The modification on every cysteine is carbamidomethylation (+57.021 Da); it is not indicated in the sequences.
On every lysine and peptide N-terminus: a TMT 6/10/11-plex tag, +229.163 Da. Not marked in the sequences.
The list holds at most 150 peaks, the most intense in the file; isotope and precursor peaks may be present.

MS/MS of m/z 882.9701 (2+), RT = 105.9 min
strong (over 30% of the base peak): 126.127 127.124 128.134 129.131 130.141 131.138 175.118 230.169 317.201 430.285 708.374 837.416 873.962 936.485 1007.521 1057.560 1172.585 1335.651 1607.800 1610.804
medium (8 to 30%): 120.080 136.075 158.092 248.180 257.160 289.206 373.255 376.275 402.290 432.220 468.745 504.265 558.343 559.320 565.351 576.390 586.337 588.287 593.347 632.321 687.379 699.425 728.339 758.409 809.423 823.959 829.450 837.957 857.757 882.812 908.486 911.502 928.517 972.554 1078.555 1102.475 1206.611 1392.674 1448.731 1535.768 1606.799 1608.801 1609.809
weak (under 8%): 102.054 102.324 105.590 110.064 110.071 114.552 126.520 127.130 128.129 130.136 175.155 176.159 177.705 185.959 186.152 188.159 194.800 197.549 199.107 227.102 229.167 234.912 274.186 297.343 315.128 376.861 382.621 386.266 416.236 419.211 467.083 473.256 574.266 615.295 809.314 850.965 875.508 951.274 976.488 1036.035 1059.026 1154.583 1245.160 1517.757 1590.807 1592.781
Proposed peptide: SLYDEVAAQGEVVR, almost certain, 99%
PTMs: only the fixed ones
Error: -0.0 ppm
Cleavages seen: 12 of 13
Species: Felis catus
Peak identities:
m/z 102.054: imm E
m/z 126.127: reporter
m/z 127.124: reporter
m/z 127.130: reporter
m/z 128.129: reporter
m/z 128.134: reporter
m/z 129.131: reporter
m/z 130.136: reporter
m/z 130.141: reporter
m/z 131.138: reporter
m/z 136.075: imm Y
m/z 158.092: y1-NH3
m/z 175.118: y1
m/z 230.169: tag ion
m/z 257.160: y2-NH3
m/z 274.186: y2
m/z 289.206: a1
m/z 315.128: int(QGE)
m/z 317.201: b1
m/z 373.255: y3
m/z 402.290: a2
m/z 430.285: b2
m/z 559.320: y5
m/z 565.351: a3
m/z 593.347: b3
m/z 687.379: y6
m/z 708.374: b4
m/z 758.409: y7
m/z 809.423: a5
m/z 829.450: y8
m/z 837.416: b5
m/z 873.962: p-H2O++
m/z 908.486: a6
m/z 928.517: y9
m/z 936.485: b6
m/z 1007.521: b7
m/z 1057.560: y10
m/z 1078.555: b8
m/z 1154.583: y11-H2O
m/z 1172.585: y11
m/z 1206.611: b9
m/z 1335.651: y12
m/z 1392.674: b11
m/z 1448.731: y13
m/z 1590.807: b13

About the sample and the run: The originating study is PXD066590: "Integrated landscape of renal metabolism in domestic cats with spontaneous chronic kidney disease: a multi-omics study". Sample source (organism): Felis catus. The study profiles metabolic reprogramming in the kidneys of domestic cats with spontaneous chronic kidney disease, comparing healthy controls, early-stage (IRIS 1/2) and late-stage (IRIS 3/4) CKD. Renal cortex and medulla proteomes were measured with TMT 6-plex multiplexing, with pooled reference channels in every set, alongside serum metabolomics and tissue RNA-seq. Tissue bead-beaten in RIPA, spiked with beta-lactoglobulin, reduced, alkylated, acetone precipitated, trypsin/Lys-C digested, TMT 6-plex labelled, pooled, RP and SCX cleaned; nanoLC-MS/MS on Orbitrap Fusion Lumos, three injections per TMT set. Recorded for this sample: material: kidney cortex. enzyme=trypsin. Acquisition instrument: Orbitrap Fusion Lumos.